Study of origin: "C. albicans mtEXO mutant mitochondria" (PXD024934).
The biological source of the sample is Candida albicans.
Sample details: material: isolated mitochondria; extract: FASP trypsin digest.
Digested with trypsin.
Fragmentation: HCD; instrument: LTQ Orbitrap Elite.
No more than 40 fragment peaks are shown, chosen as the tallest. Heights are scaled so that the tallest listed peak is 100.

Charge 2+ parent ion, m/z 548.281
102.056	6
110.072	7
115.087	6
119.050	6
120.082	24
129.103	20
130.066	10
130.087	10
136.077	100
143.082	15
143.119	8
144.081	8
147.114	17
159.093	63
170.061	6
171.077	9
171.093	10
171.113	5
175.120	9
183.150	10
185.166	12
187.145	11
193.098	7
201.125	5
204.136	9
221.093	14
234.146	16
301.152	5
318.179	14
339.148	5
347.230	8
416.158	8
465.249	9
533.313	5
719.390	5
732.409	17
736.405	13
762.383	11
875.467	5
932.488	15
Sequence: YGLNDWISK
Chance of being right: 99%
Competing matches: none found
PTMs: none | Molecular formula: C51H74N12O15 | Explained intensity: 58% | Backbone bonds with an ion: 7 of 8 | Protein match: Protein PBDC1 homolog (CAALFM_CR09240CA, A0A1D8PTY0) | Organism: Candida albicans | Measured neutral mass: 1094.547 Da | Order not fixed by the main ion series: N4-D5
Marked peaks:
102.056	6 [unassigned]
110.072	7 [unassigned]
115.087	6 [unassigned]
119.050	6 [unassigned]
120.082	24 [unassigned]
129.103	20 [y1-H2O]
130.066	10 [unassigned]
130.087	10 [y1-NH3]
136.077	100 [immonium Y]
143.082	15 [unassigned]
143.119	8 [int. GL-CO]
144.081	8 [unassigned]
147.114	17 [y1]
159.093	63 [immonium W]
170.061	6 [unassigned]
171.077	9 [unassigned]
171.093	10 [unassigned]
171.113	5 [int. GL]
175.120	9 [unassigned]
183.150	10 [unassigned]
185.166	12 [unassigned]
187.145	11 [unassigned]
193.098	7 [a2]
201.125	5 [int. IS]
204.136	9 [unassigned]
221.093	14 [b2]
234.146	16 [y2]
301.152	5 [unassigned]
318.179	14 [unassigned]
339.148	5 [unassigned]
347.230	8 [y3]
416.158	8 [int. NDW]
465.249	9 [unassigned]
533.313	5 [y4]
719.390	5 [unassigned]
732.409	17 [unassigned]
736.405	13 [unassigned]
762.383	11 [y6]
875.467	5 [y7]
932.488	15 [y8]